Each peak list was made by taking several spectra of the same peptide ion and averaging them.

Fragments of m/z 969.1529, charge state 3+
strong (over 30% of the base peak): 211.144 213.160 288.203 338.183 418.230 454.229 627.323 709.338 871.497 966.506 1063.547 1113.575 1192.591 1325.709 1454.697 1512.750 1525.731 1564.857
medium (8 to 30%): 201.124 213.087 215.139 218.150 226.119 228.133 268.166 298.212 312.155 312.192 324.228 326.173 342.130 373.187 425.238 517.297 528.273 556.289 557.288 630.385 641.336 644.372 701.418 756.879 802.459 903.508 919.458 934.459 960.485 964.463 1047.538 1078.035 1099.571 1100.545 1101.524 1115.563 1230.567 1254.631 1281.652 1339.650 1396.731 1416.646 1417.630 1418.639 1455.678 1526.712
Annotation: 1113.575 is b_10 | 966.506 is b_9 | 338.183 is int(SLH) | 627.323 is b_6 | 1063.547 is y_10 | 1192.591 is y_11 | 1525.731 is y_14 | 418.230 is y_4 | 1454.697 is y_13 | 454.229 is int(PAVAD) | 268.166 is int(PAV) | 1526.712 is y_14 M+1 | 903.508 is y_9 | 1281.652 is b_12 | 557.288 is b_10^2 | 556.289 is b_5 | 1339.650 is y_12 | 1455.678 is y_13 M+1 | 517.297 is y_5 | 802.459 is y_8 | 218.150 is y_2 | 701.418 is y_7 | 201.124 is y_2-NH3 | 641.336 is b_12^2 | 630.385 is y_6
Candidate sequences:
1) ASLHFAPLEFPAVADFEC[Carbamidomethyl]TTALVEAAK, 0.99
Mods: carbamidomethylation on C18; Molecular formula: C133H201N31O40S; Intensity explained: 48%; Protein: Uridine phosphorylase (udp, P12758); Position in protein: 119-145; Order not fixed by the main ion series: A1-F5, P7-E9, P11-A12, E24-A25, A26-K27

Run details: This sample is of Escherichia coli origin. Method used for fragmentation: HCD.